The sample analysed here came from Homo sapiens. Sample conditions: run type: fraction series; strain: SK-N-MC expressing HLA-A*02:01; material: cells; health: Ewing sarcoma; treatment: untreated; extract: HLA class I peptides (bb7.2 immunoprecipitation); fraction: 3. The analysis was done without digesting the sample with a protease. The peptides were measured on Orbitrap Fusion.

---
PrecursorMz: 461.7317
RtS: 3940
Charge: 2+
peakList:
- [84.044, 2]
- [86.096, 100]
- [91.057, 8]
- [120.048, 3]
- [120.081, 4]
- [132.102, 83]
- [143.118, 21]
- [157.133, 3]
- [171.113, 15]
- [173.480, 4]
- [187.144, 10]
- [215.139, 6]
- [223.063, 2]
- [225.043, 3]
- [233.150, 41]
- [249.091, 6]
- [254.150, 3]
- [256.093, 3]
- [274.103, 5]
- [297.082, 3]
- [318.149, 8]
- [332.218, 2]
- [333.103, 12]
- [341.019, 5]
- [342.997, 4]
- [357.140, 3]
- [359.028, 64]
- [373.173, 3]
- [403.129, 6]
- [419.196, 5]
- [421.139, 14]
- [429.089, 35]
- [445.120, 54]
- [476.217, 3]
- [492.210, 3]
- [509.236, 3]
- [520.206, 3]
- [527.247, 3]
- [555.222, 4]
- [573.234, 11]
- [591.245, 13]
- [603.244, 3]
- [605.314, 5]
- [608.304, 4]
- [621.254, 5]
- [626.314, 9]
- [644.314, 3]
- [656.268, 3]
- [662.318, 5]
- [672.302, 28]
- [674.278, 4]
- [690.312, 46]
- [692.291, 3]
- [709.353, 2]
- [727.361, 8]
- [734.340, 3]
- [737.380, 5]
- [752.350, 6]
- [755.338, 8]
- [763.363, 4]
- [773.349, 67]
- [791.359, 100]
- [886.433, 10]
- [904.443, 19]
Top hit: GLM(ox)TGDVTI
Estimated confidence: 99%
Lower-ranked matches: n/a
Calculated mass: 921.4477 Da
Precursor mass error: +1.2 ppm
Bond coverage: 7 of 8
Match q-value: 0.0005
Source protein: Exosome RNA helicase MTR4 (MTREX, P42285)
Position in protein: 210-218
Organism: Homo sapiens
Observed mass: 921.449 Da
Explained peaks: immonium L/I = 86.096 | y1 = 132.102 | a2 = 143.118 | b2 = 171.113 | y2-H2O = 215.139 | y2 = 233.150 | internal-M(ox)T = 249.091 | b3-CH4SO = 254.150 | internal-TGD-H2O = 256.093 | internal-TGD = 274.103 | b3 = 318.149 | y3 = 332.218 | internal-TGDV = 373.173 | b4 = 419.196 | internal-M(ox)TGD = 421.139 | b5 = 476.217 | b6-CH4SO = 527.247 | b6-H2O = 573.234 | b6 = 591.245 | y6 = 605.314 | b7-CH4SO = 626.314 | a7 = 662.318 | b7-H2O = 672.302 | b7 = 690.312 | b8-CH4SO = 727.361 | y7-H2O = 734.340 | y7 = 752.350 | a8 = 763.363 | b8-H2O = 773.349 | b8 = 791.359